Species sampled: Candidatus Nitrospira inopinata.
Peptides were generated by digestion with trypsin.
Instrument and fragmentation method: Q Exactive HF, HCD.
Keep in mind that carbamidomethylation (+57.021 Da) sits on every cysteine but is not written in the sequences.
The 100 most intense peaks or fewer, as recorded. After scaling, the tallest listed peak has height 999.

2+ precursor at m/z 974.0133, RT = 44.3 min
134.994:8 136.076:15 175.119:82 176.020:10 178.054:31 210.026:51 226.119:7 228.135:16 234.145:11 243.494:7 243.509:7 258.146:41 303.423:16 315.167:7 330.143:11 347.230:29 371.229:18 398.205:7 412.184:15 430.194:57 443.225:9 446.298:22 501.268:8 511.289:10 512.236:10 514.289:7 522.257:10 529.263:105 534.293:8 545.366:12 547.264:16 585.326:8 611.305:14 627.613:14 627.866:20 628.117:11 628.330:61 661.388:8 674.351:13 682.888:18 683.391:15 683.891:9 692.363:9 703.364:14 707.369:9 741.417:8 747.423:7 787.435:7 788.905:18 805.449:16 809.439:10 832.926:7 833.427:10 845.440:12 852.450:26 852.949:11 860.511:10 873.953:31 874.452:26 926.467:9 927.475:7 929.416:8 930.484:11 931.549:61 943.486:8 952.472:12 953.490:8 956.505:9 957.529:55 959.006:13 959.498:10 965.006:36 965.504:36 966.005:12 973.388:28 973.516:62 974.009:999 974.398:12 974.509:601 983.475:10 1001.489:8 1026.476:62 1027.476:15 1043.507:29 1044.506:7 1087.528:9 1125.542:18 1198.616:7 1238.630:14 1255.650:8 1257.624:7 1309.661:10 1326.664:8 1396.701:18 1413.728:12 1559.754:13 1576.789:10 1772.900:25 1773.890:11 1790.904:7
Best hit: SGILYSALVPNERGWER
Chance of being right: 0.99
Alternative assignments: n/a
Mods: none | Mass error: +5.7 ppm | Matched intensity: 68% | Bond coverage: 10 of 16 | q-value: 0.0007 | Protein match: Hydroxymethylglutaryl-CoA lyase (mvaB, A0A0S4KRW3) | Residues: 84-100 | Order not fixed by the main ion series: G2-I3, S6-A7, P10-E12, G14-E16
Fragment assignments: 175.12 y1, 547.26 y4, 703.36 y5, 1043.51 y8, 522.26 y8^2, 1255.65 y10, 628.33 y10^2, 1413.73 y12, 707.37 y12^2, 1576.79 y13, 788.91 y13^2, 845.44 y14^2, 930.48 y16^2, 258.15 b3, 371.23 b4, 534.29 b5, 692.36 b7, 805.45 b8, 1772.90 b16, 929.42 y7-NH3, 1026.48 y8-NH3, 1125.54 y9-NH3, 1238.63 y10-NH3, 1309.66 y11-NH3, 1396.70 y12-NH3, 1559.75 y13-NH3, 674.35 b7-H2O, 787.44 b8-H2O, 965.01 prec-H2O^2, 974.01 prec^2, 136.08 immonium Y, 965.50 prec-H2O^2 iso1, 966.01 prec-H2O^2 iso2, 974.51 prec^2 iso1, 1027.48 y8-NH3 iso1, 1044.51 y8 iso1, 1773.89 b16 iso1